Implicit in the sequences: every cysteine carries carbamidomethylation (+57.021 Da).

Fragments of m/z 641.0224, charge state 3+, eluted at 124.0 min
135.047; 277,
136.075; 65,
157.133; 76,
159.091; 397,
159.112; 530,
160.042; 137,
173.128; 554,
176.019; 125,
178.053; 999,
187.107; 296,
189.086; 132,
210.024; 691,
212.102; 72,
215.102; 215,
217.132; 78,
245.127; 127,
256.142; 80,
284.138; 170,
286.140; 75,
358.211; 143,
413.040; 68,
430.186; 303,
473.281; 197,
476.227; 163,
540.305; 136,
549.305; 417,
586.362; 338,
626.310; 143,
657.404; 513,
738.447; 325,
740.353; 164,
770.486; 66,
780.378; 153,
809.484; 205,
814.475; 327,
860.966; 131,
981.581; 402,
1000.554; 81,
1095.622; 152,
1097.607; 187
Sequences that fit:
1. SIPFLMHNPNIALVQAR (highly likely, 90%)
Mods: none | Elemental formula: C87H141N25O22S | Calculated monoisotopic mass: 1920.0404 Da | Share of listed intensity explained: 29% | Bond coverage: 7 of 16 | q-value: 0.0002 | Precursor neutral mass: 1920.045 Da
What each peak is: {"a2": 173.128, "int. IPF": 358.211, "y4": 473.281, "y5": 586.362, "int. PFLMH": 626.310, "y6": 657.404, "int. PFLMHN": 740.353, "y7": 770.486, "y15^2": 860.966, "y9": 981.581, "y10": 1095.622}

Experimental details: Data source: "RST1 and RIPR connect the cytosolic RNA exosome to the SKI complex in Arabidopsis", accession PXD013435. Taxon: Arabidopsis thaliana. Recorded for this sample: strain: Col-0; material: flower buds. Protease for the digest: trypsin. Instrument = Q Exactive.